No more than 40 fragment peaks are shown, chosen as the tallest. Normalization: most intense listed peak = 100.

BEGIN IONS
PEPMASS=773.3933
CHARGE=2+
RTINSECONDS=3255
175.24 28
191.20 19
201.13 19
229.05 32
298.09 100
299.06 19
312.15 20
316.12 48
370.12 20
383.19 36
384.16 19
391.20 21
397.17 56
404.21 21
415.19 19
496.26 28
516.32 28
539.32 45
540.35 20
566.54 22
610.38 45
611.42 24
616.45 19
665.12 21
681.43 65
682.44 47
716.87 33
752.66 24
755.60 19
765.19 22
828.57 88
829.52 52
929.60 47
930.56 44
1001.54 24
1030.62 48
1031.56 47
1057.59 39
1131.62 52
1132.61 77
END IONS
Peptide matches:
#1 [Carbamyl]-AGGSVTTTFAAGVAHR [90%]
Modifications: carbamylation on the N-terminus | Formula: C65H104N22O22 | Calculated mass: 1544.7696 Da | Error: +1.6 ppm | Matched intensity: 61% | Measured neutral mass: 1544.772 Da
Peak assignments:
- y1, 175.24
- a3, 201.13
- b3, 229.05
- b4-18, 298.09
- y2, 312.15
- b4, 316.12
- y3, 383.19
- b5-18, 397.17
- b5, 415.19
- b6, 516.32
- y5, 539.32
- y5+i, 540.35
- y11(2+), 566.54
- y6, 610.38
- y7, 681.43
- parent-17(2+), 765.19
- y8, 828.57
- y8+i, 829.52
- y9, 929.60
- y10, 1030.62
- y11, 1131.62

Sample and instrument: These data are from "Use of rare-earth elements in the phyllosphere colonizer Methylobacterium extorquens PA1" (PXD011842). Derived from Methylorubrum extorquens PA1. Experimental condition: strain: PA1; material: bacterial cells. The protease used was trypsin. Run on Orbitrap Fusion, fragmented with HCD. Fragment m/z values are accurate only to about 0.5.